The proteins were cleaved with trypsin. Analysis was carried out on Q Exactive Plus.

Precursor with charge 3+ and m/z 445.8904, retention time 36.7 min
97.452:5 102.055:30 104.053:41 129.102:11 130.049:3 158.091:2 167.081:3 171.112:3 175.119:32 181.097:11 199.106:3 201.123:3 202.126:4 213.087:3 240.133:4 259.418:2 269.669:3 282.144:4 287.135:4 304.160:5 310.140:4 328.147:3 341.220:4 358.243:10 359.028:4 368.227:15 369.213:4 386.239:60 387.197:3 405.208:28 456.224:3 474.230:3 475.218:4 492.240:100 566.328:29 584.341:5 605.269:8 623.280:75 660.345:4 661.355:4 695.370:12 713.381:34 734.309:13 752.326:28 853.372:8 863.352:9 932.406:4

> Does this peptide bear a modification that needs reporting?
Modifications to report: none.

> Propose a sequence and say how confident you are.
{"KGTVPTEMSTER": "99%"}

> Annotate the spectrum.
  102.055 immonium E
  104.053 immonium M
  158.091 y1-NH3
  171.112 int. PT-CO
  175.119 y1
  181.097 int. PT-H2O
  199.106 int. PT
  201.123 int. TV
  287.135 y2-NH3
  304.160 y2
  358.243 a4
  368.227 b4-H2O
  369.213 b4-NH3
  386.239 b4
  387.197 y3-H2O
  405.208 y3
  474.230 y4-H2O
  475.218 y4-NH3
  492.240 y4
  566.328 b6-H2O
  584.341 b6
  605.269 y5-H2O
  623.280 y5
  695.370 b7-H2O
  713.381 b7
  734.309 y6-H2O
  752.326 y6
  853.372 y7
  932.406 y8-H2O

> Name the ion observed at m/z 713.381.
Peak at m/z 713.381, assigned b7: the first 7 residues (KGTVPTE), charge 1+.

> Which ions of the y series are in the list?
y1, y2, y3, y4, y5, y6 and y7.